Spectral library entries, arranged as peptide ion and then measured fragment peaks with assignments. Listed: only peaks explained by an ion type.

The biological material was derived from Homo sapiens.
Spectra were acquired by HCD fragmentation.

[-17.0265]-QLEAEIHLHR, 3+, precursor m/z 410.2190
peak 110.072 / 0.334 [immonium H],
peak 158.092 / 0.049 [y1-17],
peak 173.093 / 0.081 [int. EA-28],
peak 175.119 / 0.544 [y1],
peak 183.076 / 0.096 [int. EA-18],
peak 197.129 / 1.000 [a2],
peak 201.087 / 0.148 [int. EA],
peak 223.155 / 0.079 [int. IH-28],
peak 225.123 / 0.212 [b2],
peak 251.150 / 0.233 [int. IH],
peak 281.664 / 0.481 [y4^2+],
peak 294.167 / 0.045 [y2-18],
peak 295.150 / 0.022 [y2-17],
peak 312.122 / 0.079 [int. EAE-18],
peak 312.178 / 0.446 [y2],
peak 330.131 / 0.019 [int. EAE],
peak 338.207 / 0.207 [y5^2+],
peak 354.165 / 0.071 [b3],
peak 362.182 / 0.124 [int. EIH-18],
peak 364.236 / 0.047 [int. IHL],
peak 380.196 / 0.053 [int. EIH],
peak 393.722 / 0.207 [y6-18^2+],
peak 402.727 / 0.067 [y6^2+],
peak 408.236 / 0.043 [y3-17],
peak 425.262 / 0.724 [y3],
peak 438.246 / 0.220 [y7^2+],
peak 451.229 / 0.046 [int. AEIH],
peak 493.762 / 0.209 [y8-18^2+],
peak 502.764 / 0.024 [y8^2+],
peak 562.326 / 0.594 [y4],
peak 804.450 / 0.050 [y6]
ID confidence: confident

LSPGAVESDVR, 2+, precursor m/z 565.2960
peak 127.086 / 0.023 [int. PG-28],
peak 155.081 / 0.116 [int. PG],
peak 173.128 / 0.082 [a2],
peak 175.119 / 0.053 [y1],
peak 201.123 / 0.066 [b2],
peak 226.119 / 0.178 [int. PGA],
peak 274.187 / 0.539 [y2],
peak 313.151 / 0.016 [int. SPGA],
peak 325.187 / 0.090 [int. PGAV],
peak 389.213 / 0.014 [y3],
peak 426.236 / 0.017 [b5],
peak 454.230 / 0.039 [int. PGAVE],
peak 456.232 / 0.014 [y9-18^2+],
peak 465.238 / 1.000 [y9^2+],
peak 476.246 / 0.091 [y4],
peak 508.754 / 0.057 [y10^2+],
peak 556.289 / 0.015 [prec-18^2+],
peak 605.289 / 0.262 [y5],
peak 704.357 / 0.205 [y6],
peak 775.394 / 0.170 [y7],
peak 832.415 / 0.363 [y8],
peak 912.443 / 0.021 [y9-17],
peak 929.468 / 0.244 [y9],
peak 1016.499 / 0.017 [y10]
ID confidence: confident

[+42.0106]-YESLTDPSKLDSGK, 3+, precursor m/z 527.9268
peak 102.055 / 0.048 [immonium E],
peak 129.102 / 0.270 [y1-18],
peak 130.086 / 0.059 [y1-17],
peak 136.076 / 0.307 [immonium Y],
peak 147.113 / 0.115 [y1],
peak 173.129 / 0.266 [int. SL-28],
peak 178.087 / 1.000 [a1],
peak 187.145 / 0.159 [int. LT-28],
peak 189.087 / 0.046 [int. ES-28],
peak 201.124 / 0.191 [int. SL],
peak 204.134 / 0.048 [y2],
peak 215.139 / 0.060 [int. LT],
peak 217.082 / 0.094 [int. ES],
peak 291.167 / 0.202 [y3],
peak 302.172 / 0.046 [int. SLT],
peak 307.129 / 0.331 [a2],
peak 313.189 / 0.033 [int. PSK],
peak 317.113 / 0.063 [b2-18],
peak 335.125 / 0.205 [b2],
peak 404.148 / 0.079 [b3-18],
peak 406.195 / 0.067 [y4],
peak 407.230 / 0.039 [y8-18^2+],
peak 416.232 / 0.413 [y8^2+],
peak 422.156 / 0.189 [b3],
peak 473.746 / 0.042 [y9^2+],
peak 517.235 / 0.056 [b4-18],
peak 519.278 / 0.135 [y5],
peak 524.269 / 0.126 [y10^2+],
peak 580.817 / 0.067 [y11^2+],
peak 615.327 / 0.056 [y12-18^2+],
peak 624.330 / 0.240 [y12^2+],
peak 647.374 / 0.099 [y6],
peak 679.848 / 0.085 [y13-18^2+],
peak 688.842 / 0.088 [y13^2+],
peak 733.308 / 0.034 [b6-18],
peak 734.404 / 0.180 [y7],
peak 813.458 / 0.045 [y8-18],
peak 831.458 / 0.389 [y8],
peak 946.477 / 0.119 [y9],
peak 1047.536 / 0.162 [y10]
ID confidence: confident

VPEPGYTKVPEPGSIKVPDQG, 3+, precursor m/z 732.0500
peak 136.075 / 0.249 [immonium Y],
peak 155.081 / 0.070 [int. PG],
peak 169.133 / 0.327 [a2],
peak 186.088 / 0.067 [y2-18],
peak 187.071 / 0.068 [y2-17],
peak 197.128 / 0.501 [b2],
peak 199.107 / 0.528 [int. PE-28],
peak 204.098 / 0.058 [y2],
peak 213.086 / 0.061 [int. PD],
peak 227.102 / 1.000 [int. PE],
peak 318.142 / 0.049 [int. PGY],
peak 326.170 / 0.354 [b3],
peak 341.144 / 0.117 [int. PDQ],
peak 416.176 / 0.521 [y4],
peak 427.723 / 0.068 [b8-18^2+],
peak 436.727 / 0.059 [b8^2+],
peak 454.262 / 0.040 [int. KVPE],
peak 483.289 / 0.069 [int. PGSIK],
peak 490.755 / 0.042 [y10-17^2+],
peak 499.267 / 0.471 [y10^2+],
peak 515.245 / 0.057 [y5],
peak 547.286 / 0.166 [int. PGYTK],
peak 582.361 / 0.232 [int. PGSIKV],
peak 612.313 / 0.111 [y12^2+],
peak 623.661 / 0.164 [y18^3+],
peak 646.354 / 0.202 [int. PGYTKV],
peak 854.434 / 0.047 [b8-18],
peak 872.452 / 0.285 [b8],
peak 900.474 / 0.056 [y9],
peak 934.990 / 0.379 [y18^2+],
peak 953.511 / 0.161 [b9-18],
peak 971.518 / 0.136 [b9],
peak 997.535 / 0.422 [y10],
peak 999.515 / 0.059 [y19^2+],
peak 1223.623 / 0.337 [y12]
ID confidence: confident

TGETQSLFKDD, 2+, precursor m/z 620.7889
peak 120.081 / 0.188 [immonium F],
peak 131.081 / 0.197 [a2],
peak 159.076 / 0.778 [b2],
peak 187.071 / 0.178 [int. GE],
peak 203.102 / 0.159 [int. ET-28],
peak 213.086 / 0.173 [int. ET-18],
peak 230.113 / 0.174 [int. TQ],
peak 231.096 / 0.072 [int. ET],
peak 249.072 / 0.306 [y2],
peak 270.108 / 0.172 [b3-18],
peak 276.171 / 0.417 [int. FK],
peak 288.118 / 0.638 [b3],
peak 317.145 / 0.066 [int. TQS],
peak 371.156 / 0.285 [b4-18],
peak 377.167 / 1.000 [y3],
peak 389.166 / 0.228 [b4],
peak 499.216 / 0.082 [b5-18],
peak 524.235 / 0.731 [y4],
peak 545.263 / 0.076 [b10-18^2+],
peak 604.258 / 0.064 [b6],
peak 611.781 / 0.192 [prec-18^2+],
peak 637.318 / 0.272 [y5],
peak 699.333 / 0.072 [b7-18],
peak 724.348 / 0.809 [y6],
peak 834.402 / 0.084 [y7-18],
peak 835.393 / 0.275 [y7-17],
peak 846.399 / 0.161 [b8-18],
peak 852.403 / 0.208 [y7],
peak 953.460 / 0.573 [y8],
peak 1082.505 / 0.142 [y9],
peak 1139.522 / 0.221 [y10]
ID confidence: confident